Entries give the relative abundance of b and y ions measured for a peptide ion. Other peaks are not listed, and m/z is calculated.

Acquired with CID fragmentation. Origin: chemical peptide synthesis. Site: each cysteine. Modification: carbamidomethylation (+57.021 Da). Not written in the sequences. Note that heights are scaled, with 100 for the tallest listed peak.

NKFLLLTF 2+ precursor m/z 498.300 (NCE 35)
166.086	65	y1
243.145	3	b2
267.134	81	y2
365.237	3	b6++
380.218	44	y3
415.760	44	b7++
441.278	8	y7++
503.298	3	b4
606.386	3	y5
616.382	65	b5
729.466	89	b6
830.513	100	b7

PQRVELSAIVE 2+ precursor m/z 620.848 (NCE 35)
226.119	3	b2
247.129	21	y2
305.669	1	b5++
360.213	3	y3
362.211	3	b6++
382.220	5	b3
405.727	4	b7++
431.250	3	y4
441.246	55	b8++
481.288	6	b4
497.788	96	b9++
508.293	3	y9++
518.282	5	y5
547.322	100	b10++
572.322	19	y10++
610.331	5	b5
723.415	15	b6
810.447	6	b7
881.484	24	b8
994.568	73	b9
1015.578	1	y9
1093.636	4	b10

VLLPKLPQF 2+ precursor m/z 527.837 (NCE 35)
166.086	2	y1
213.160	35	b2
326.244	36	b3
365.218	5	y6++
391.198	7	y3
421.760	49	y7++
423.297	2	b4
445.297	13	b8++
664.476	6	b6
729.429	100	y6
842.513	27	y7
889.587	8	b8